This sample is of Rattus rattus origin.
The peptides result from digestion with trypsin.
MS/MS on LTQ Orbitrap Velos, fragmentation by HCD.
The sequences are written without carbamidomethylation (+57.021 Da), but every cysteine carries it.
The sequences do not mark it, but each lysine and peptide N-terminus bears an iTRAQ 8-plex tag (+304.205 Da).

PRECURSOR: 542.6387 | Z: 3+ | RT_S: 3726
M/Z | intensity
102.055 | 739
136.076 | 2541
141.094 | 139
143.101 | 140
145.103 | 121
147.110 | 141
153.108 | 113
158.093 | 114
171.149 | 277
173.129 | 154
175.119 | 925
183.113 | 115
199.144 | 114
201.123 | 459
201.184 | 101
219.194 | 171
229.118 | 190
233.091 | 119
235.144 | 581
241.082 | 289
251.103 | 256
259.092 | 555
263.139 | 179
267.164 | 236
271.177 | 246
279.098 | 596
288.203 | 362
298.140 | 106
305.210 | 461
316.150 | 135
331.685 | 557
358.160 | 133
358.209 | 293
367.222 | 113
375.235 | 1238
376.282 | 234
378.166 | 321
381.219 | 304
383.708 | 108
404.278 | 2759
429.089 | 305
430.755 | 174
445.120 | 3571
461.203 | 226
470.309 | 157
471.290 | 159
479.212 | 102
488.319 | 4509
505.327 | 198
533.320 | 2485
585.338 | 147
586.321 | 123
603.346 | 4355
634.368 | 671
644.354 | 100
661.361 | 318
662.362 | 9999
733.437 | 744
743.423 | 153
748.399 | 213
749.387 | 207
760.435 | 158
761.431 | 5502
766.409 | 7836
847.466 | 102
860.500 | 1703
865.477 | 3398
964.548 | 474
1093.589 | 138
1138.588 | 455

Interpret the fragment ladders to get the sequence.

Neutral precursor mass: 1624.894 Da, from m/z 542.6387 at charge 3+.

y series, read from the C-terminus, starting from water plus a proton (19.018):
y1 175.119: +156.101 = R
y2 288.203: +113.084 = L/I
y3 375.235: +87.032 = S
y4 488.319: +113.084 = L/I
y5 603.346: +115.027 = D
y6 766.409: +163.063 = Y
y7 865.477: +99.068 = V
y8 964.548: +99.071 = V
y9 1093.589: +129.041 = E
From: last y ion; to: whole peptide (MH+); difference: 532.31 = a gap that could be D + L/I, or E + V, or M + P, after taking off the terminal +304.21

For the b series, read from the N-terminus and start from a proton (1.007):
b1 404.278: +403.271 = V with the terminal +304.21
b2 533.320: +129.042 = E
b3 662.362: +129.042 = E
b4 761.431: +99.069 = V
b5 860.500: +99.069 = V
b7 1138.588: +278.088 = a gap that could be D + Y, or M + M(+15.99)

This spectrum was matched to VEEVVYDLSIR, which has a computed mass of 1624.898 Da. Caveat: nothing in these steps tells L from I.

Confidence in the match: 99%
Peaks accounted for:
102.06	immonium E
136.08	immonium Y
158.09	y1-NH3
171.15	internal-VV-CO
173.13	internal-LS-CO
175.12	y1
183.11	internal-LS-H2O
199.14	internal-VV
201.12	internal-LS
229.12	internal-EV
235.14	internal-VY-CO
241.08	internal-EE-H2O
251.10	internal-YD-CO
259.09	internal-EE
263.14	internal-VY
271.18	y2-NH3
279.10	internal-YD
288.20	y2
298.14	internal-DLS-H2O
305.21	tag ion
316.15	internal-DLS
358.16	internal-EEV
358.21	y3-NH3
375.24	y3
376.28	a1
378.17	internal-VYD
383.71	y6++
404.28	b1
470.31	y4-H2O
471.29	y4-NH3
479.21	internal-YDLS
488.32	y4
505.33	a2
533.32	b2
585.34	y5-H2O
586.32	y5-NH3
603.35	y5
634.37	a3
644.35	b3-H2O
662.36	b3
733.44	a4
743.42	b4-H2O
748.40	y6-H2O
749.39	y6-NH3
761.43	b4
766.41	y6
847.47	y7-H2O
860.50	b5
865.48	y7
964.55	y8
1093.59	y9
1138.59	b7